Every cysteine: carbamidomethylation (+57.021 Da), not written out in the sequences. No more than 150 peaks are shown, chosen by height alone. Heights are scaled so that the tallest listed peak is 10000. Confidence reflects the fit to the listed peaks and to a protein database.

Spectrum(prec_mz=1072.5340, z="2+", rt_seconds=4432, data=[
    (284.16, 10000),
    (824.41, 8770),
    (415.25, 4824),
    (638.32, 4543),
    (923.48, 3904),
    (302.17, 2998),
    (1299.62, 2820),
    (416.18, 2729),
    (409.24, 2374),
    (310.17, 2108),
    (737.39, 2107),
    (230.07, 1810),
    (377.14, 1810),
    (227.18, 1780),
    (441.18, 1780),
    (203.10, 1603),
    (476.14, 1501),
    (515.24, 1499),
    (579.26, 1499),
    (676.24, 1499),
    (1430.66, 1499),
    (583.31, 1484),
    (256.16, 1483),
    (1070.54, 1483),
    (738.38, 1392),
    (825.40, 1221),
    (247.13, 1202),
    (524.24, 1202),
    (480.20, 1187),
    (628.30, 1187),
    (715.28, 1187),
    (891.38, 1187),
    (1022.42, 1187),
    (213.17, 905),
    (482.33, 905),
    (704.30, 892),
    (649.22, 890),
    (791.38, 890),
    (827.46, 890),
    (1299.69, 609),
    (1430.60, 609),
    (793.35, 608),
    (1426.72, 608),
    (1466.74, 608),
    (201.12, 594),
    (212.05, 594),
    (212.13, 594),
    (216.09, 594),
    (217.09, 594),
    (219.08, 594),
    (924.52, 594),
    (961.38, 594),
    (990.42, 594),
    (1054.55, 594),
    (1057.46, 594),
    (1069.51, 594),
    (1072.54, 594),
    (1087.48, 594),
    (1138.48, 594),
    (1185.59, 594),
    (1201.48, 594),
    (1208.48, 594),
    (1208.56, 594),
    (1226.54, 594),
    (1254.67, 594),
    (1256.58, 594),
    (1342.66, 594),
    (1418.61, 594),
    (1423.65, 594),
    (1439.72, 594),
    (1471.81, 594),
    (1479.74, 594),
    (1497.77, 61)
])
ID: TTVLLADMNDFVSVNDVYK [99%]
Calculated mass: 2143.0507 Da
Precursor mass error: +1.3 ppm
Explained intensity: 51%
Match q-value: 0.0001
Observed mass: 2143.053 Da
Order not fixed by the main ion series: L5-D7, N15-D16, Y18-K19
Peak annotations:
310.17 → y2 +YK
409.24 → y3 +V
638.32 → y5 +ND
737.39 → y6 +V
824.41 → y7 +S
923.48 → y8 +V
1070.54 → y9 +F
1185.59 → y10 +D
1299.62 → y11 +N
1430.66 → y12 +M
203.10 → b2 +TT
302.17 → b3 +V
415.25 → b4 +L
284.16 → b3-H2O
1072.54 → prec++
416.18 → int. SVND

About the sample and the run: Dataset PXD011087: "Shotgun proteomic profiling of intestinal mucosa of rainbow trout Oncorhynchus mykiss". The sample under study is from Oncorhynchus mykiss. Sample conditions: material: posterior intestinal mucosa; treatment: Yersinia ruckeri biotype 1 (CSF007-82) bath exposure; time: 3 days post exposure; extract: FASP tryptic digest. Peptides were generated by digestion with trypsin. Instrument = TripleTOF 5600.